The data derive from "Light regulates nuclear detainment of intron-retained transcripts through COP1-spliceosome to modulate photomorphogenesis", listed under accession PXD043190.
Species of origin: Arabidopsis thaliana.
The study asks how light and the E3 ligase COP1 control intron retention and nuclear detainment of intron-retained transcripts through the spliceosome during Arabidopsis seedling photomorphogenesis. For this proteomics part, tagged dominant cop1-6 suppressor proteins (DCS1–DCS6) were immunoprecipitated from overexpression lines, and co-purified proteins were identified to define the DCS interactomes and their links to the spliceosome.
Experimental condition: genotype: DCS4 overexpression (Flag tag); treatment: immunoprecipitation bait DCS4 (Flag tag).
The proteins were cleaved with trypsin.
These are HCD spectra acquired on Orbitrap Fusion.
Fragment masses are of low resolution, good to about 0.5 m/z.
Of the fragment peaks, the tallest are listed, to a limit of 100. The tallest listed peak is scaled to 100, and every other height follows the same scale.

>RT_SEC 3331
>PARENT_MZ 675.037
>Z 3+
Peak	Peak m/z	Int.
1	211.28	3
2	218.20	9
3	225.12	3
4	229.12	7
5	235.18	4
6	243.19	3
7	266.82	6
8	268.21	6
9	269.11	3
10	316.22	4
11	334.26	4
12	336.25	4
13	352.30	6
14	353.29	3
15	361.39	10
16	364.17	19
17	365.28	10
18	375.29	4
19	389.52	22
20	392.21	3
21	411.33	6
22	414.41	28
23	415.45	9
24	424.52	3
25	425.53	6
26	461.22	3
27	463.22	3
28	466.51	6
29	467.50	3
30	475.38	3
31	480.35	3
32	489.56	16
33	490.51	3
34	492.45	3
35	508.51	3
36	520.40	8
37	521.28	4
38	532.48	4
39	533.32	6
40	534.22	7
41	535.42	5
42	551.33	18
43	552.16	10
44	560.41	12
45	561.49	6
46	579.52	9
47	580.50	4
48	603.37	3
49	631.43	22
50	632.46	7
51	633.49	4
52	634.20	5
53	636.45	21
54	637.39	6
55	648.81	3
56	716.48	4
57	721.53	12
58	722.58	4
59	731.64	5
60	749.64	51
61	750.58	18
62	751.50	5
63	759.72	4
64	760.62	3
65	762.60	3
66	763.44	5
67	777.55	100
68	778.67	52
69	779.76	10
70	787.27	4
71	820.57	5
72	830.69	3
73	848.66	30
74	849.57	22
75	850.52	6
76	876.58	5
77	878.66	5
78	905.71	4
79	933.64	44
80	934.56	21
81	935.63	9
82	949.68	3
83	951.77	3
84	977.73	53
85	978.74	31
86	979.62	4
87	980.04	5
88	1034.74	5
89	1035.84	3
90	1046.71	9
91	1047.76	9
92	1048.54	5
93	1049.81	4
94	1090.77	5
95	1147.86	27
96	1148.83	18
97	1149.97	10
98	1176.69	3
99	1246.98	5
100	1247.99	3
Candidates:
1. TIHGGIGLVELGVPEHPVAQ, 0.99
Mods: none
Chemical formula: C91H147N25O27
Monoisotopic mass: 2022.0898 Da
Matched intensity: 62%
Backbone bonds with an ion: 13 of 19
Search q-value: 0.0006
Cleavage: one end was not made by the enzyme
Order not shown by the fragments: T1-H3, P14-E15, P17-V18, A19-Q20
Identified fragments:
218.20 y2
414.41 y4
551.33 y5
777.55 y7
389.52 y7^2
876.58 y8
933.64 y9
1046.71 y10
352.30 b3
466.51 b5
579.52 b6
636.45 b7
749.64 b8
848.66 b9
977.73 b10
489.56 b10^2
1090.77 b11
1147.86 b12
1246.98 b13
721.53 a8
415.45 y4 iso1
580.50 b6 iso1
637.39 b7 iso1
750.58 b8 iso1
778.67 y7 iso1
934.56 y9 iso1
978.74 b10 iso1
1148.83 b12 iso1
1247.99 b13 iso1